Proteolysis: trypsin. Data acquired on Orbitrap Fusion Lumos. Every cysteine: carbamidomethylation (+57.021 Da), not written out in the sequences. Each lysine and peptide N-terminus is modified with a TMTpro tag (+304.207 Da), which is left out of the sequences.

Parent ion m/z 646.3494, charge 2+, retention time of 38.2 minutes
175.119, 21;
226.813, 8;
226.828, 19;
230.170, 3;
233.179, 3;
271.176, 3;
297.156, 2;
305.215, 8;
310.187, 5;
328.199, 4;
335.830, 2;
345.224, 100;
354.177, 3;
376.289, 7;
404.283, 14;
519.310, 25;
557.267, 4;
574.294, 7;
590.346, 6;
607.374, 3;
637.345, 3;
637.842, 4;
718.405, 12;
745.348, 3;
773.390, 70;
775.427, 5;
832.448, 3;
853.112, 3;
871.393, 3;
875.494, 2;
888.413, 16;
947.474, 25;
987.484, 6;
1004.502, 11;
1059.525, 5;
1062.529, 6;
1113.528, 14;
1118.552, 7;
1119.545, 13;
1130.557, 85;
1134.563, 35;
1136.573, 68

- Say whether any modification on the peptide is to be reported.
  Nope.

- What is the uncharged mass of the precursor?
  The calculation (m/z − 1.00728) × 2 returns 1290.684 Da.

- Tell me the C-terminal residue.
  Arginine (R)

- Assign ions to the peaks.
    345.224 y3
  773.390 y8
  519.310 b2
  947.474 b7
  175.119 y1
  888.413 y9
  404.283 b1
  718.405 b4
  1004.502 b8
  305.215 tag ion
  574.294 y6
  376.289 a1
  590.346 b3
  775.427 b5
  637.842 precursor-17(2+)
  557.267 y6-17
  328.199 y3-17
  871.393 y9-17
  271.176 y2-17
  637.345 precursor-18(2+)
  832.448 b6

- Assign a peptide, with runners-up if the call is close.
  {"VDAQGGDGIR": 0.99}

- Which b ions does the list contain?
  b1, b2, b3, b4, b5, b6, b7 and b8.

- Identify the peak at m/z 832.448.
  m/z 832.448 is identified as b6, representing the first 6 residues (VDAQGG), charge 1+.